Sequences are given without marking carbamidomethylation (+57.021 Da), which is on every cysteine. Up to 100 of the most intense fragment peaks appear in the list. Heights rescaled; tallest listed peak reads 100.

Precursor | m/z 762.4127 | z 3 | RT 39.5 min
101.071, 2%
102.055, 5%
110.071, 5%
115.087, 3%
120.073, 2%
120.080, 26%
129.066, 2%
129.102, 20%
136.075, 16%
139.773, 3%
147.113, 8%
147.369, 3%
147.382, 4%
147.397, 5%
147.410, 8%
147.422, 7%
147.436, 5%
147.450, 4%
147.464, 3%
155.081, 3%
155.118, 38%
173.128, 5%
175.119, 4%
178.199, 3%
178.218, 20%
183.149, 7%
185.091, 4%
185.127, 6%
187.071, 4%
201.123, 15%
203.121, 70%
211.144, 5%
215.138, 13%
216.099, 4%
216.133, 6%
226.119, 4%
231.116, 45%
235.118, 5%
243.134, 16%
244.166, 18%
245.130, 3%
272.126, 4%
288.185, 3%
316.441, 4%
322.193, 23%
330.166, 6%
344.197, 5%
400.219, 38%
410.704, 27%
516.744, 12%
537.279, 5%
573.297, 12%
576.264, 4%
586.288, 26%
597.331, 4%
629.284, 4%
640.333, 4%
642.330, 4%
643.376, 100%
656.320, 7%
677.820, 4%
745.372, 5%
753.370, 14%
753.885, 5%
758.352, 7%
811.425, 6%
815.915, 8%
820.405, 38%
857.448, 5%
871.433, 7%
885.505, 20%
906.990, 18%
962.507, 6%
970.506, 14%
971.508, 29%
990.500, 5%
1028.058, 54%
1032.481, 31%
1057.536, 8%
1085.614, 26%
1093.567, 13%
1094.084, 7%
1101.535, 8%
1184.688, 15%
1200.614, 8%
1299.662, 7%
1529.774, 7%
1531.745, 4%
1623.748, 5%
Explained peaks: 643.376 y6, 203.121 a2, 1028.058 y18²⁺, 231.116 b2, 400.219 PSSK internal, 971.508 y17²⁺, 1085.614 y10, 322.193 y6²⁺, 129.102 y1-H2O, 885.505 y8, 244.166 y2, 906.990 y16²⁺, 136.075 Y immonium, 243.134 LE internal, 1184.688 y11, 201.123 SL internal, 1093.567 y19²⁺, 215.138 LE-CO internal, 147.113 y1, 1200.614 b10, 1101.535 b9, 1094.084 y19²⁺+i, 1529.774 b13, 183.149 IP-CO internal, 962.507 y17-H2O²⁺, 216.133 SK internal, 330.166 SLE internal, 102.055 E immonium, 173.128 SL-CO internal, 211.144 IP internal, 110.071 H immonium, 344.197 b3, 185.091 PS internal, 272.126 PSS internal, 245.130 ML internal
ID: VMLETYNHLVSLEIPSSKPK
P(correct): 99%
Close rivals: none in contention
Formula: C103H169N25O31S
Precursor error: +1.1 ppm
Share of listed intensity explained: 58%
Backbone bonds with an ion: 11 of 19
Observed mass: 2284.216 Da
Cleavage: one end was not made by the enzyme

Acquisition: Recorded for this sample: run type: standard; material: synthetic tryptic peptide pool. The instrument was Orbitrap Fusion ETD, and the fragmentation method was HCD. Sample: chemically synthesised peptides.